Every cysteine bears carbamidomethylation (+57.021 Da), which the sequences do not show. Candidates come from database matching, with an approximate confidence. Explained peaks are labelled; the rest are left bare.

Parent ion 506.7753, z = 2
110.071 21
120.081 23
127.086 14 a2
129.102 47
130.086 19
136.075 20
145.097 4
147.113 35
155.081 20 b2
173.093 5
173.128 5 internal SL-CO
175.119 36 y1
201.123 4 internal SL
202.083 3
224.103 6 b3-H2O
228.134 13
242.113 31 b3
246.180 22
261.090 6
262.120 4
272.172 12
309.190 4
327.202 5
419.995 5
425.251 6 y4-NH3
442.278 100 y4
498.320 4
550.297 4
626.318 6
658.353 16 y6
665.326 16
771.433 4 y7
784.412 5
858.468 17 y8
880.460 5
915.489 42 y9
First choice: PGSLTDPAVR
Est. probability: 0.99
Precursor mass error: +1.1 ppm; From protein: Uncharacterized protein (A0A3Q7HTM2); Position in protein: 2573-2582; Organism: Solanum lycopersicum

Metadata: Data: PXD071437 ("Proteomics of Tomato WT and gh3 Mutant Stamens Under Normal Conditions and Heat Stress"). The sample was prepared from Solanum lycopersicum. The sample: strain: Micro-Tom; material: stamens from 10 mm floral buds. Digestion was done with trypsin. Instrument for these spectra: Q Exactive.